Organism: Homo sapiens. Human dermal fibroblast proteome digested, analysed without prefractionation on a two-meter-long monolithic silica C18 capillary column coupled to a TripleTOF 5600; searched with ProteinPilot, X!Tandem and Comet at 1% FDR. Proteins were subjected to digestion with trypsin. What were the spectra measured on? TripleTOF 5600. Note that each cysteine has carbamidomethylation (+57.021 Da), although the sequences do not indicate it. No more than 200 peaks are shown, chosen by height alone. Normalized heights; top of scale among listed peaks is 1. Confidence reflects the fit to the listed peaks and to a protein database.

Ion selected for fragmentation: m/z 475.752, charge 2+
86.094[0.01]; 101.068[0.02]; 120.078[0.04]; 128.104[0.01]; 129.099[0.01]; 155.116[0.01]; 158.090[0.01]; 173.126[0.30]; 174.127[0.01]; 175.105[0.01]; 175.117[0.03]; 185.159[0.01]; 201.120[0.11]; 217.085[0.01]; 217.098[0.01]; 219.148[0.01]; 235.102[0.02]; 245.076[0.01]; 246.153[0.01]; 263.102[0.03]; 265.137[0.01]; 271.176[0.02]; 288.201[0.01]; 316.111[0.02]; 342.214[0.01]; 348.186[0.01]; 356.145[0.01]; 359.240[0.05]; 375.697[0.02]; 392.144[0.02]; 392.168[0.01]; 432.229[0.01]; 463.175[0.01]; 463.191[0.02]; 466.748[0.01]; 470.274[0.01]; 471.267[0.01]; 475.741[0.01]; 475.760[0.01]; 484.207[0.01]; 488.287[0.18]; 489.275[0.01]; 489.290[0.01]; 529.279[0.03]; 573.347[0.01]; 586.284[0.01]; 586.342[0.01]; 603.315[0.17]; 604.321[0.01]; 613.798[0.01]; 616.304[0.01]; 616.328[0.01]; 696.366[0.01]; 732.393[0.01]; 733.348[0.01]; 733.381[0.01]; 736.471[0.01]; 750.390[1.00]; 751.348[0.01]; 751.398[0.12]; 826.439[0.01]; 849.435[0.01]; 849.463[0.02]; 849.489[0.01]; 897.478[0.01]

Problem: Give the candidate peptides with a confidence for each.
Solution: TVFDEAIR, near certain

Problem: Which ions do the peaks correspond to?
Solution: 86.094: immonium L/I | 173.126: a2 | 174.127: a2 isotope | 175.117: y1 | 201.120: b2 | 271.176: y2-NH3 | 288.201: y2 | 342.214: y3-NH3 | 359.240: y3 | 375.697: y6^2 | 466.748: precursor-H2O^2 | 470.274: y4-H2O | 471.267: y4-NH3 | 488.287: y4 | 489.290: y4 isotope | 586.284: y5-NH3 | 603.315: y5 | 604.321: y5 isotope | 733.348: y6-NH3 | 750.390: y6 | 751.398: y6 isotope | 849.463: y7

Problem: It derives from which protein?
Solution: Ras-related C3 botulinum toxin substrate 1 (RAC1, P63000), residues 167 to 174 (other genes whose proteins hold it: 2).

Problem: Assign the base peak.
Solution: Assignment for m/z 750.390: y6, i.e. the last 6 residues (FDEAIR), charge 1+.

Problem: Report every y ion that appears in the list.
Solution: y1, y2, y3, y4, y5, y6 and y7.

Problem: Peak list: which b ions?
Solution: b2.